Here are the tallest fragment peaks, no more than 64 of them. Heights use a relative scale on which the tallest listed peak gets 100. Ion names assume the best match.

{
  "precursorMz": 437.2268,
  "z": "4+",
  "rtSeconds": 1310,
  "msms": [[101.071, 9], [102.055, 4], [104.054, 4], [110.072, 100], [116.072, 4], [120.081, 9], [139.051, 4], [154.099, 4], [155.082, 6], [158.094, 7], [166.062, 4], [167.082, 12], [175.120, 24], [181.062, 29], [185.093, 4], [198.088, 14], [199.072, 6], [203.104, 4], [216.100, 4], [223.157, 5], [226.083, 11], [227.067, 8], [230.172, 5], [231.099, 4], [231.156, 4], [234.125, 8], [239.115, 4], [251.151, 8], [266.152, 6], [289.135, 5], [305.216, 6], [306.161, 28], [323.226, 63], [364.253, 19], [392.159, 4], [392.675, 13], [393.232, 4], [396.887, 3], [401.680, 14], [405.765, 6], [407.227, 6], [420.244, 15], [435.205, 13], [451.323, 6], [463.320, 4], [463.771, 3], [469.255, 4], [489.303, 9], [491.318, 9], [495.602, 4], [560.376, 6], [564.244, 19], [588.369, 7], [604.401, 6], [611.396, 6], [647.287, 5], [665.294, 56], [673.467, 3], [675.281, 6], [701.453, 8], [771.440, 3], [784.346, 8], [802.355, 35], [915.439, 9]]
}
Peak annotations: 175.120 [y1], 306.161 [y2], 435.205 [y3], 564.244 [y4], 665.294 [y5], 802.355 [y6], 401.680 [y6^2], 915.439 [y7], 158.094 [y1-NH3], 289.135 [y2-NH3], 647.287 [y5-H2O], 784.346 [y6-H2O], 392.675 [y6-H2O^2], 167.082 [PS-H2O internal], 185.093 [PS internal], 203.104 [TE-CO internal], 223.157 [LH-CO internal], 231.099 [TE internal], 239.115 [HT internal], 251.151 [LH internal], 101.071 [imm Q], 102.055 [imm E], 104.054 [imm M], 110.072 [imm H], 305.216 [cleaved tag]
Sequence: [+304.2071]-QDPSVLHTEEMR (near certain, 98%)
Modified residues: a TMTpro tag on the N-terminus; Calculated monoisotopic mass: 1744.8739 Da; Protein's organism: Mus musculus; Neutral mass: 1744.878 Da

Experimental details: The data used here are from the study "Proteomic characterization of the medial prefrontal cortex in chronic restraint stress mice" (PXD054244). This sample is of Mus musculus origin. Conditions of this sample: material: medial prefrontal cortex. Digestion enzyme: trypsin. The instrument was Orbitrap Fusion Lumos.